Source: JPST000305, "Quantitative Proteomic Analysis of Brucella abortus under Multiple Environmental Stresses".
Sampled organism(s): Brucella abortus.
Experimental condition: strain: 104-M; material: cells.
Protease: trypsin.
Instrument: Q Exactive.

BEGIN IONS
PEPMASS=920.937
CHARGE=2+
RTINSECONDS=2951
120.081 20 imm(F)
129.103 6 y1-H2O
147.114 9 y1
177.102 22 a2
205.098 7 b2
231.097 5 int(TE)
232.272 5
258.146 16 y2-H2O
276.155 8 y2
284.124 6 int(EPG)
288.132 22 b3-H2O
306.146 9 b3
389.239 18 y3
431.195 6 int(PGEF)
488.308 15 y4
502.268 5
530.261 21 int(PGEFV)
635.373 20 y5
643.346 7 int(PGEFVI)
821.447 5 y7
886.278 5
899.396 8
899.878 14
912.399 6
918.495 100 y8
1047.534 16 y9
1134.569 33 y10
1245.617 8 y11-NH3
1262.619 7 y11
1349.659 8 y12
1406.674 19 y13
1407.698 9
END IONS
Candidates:
1. GFTEGSQSEPGEFVIEK [99%]
Modifications: none
Elemental formula: C81H121N19O30
Matched intensity: 89%
Bond coverage: 14 of 16
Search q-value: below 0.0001
Protein: ferredoxin--NADP(+) reductase (fpr, Q57F28)
Residues: 237-253
Precursor neutral mass: 1839.859 Da
Stretches of unproven order: G1-F2, G11-E12